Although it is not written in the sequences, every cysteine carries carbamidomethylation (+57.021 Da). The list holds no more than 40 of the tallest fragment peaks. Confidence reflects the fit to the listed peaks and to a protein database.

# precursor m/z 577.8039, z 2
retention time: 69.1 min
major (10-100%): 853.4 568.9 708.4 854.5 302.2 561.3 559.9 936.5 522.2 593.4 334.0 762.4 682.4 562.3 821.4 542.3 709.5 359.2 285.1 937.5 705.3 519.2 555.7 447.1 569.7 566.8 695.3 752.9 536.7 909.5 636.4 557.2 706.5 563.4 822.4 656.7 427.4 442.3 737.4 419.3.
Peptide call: AFDLDAYLAR, very high, 99%
Theoretical neutral mass: 1153.5768 Da
Precursor error: +14.3 ppm
Backbone bonds with an ion: 8 of 9
Precursor neutral mass: 1153.593 Da
Fragment matches:
| m/z | ion |
|---|---|
| 334.0 | b3 |
| 359.2 | y3 |
| 419.3 | a4 |
| 447.1 | b4 |
| 522.2 | y4 |
| 542.3 | y9++ |
| 568.9 | precursor-H2O++ |
| 593.4 | y5 |
| 708.4 | y6 |
| 709.5 | y6 isotope |
| 821.4 | y7 |
| 822.4 | y7 isotope |
| 909.5 | b8 |
| 936.5 | y8 |
| 937.5 | y8 isotope |

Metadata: Sample details: organism: Azotobacter chroococcum; strain: NCIMB 8003; material: cells. The sample was digested using trypsin. These are CID spectra acquired on Orbitrap Fusion. Fragment m/z values are accurate only to about 0.5.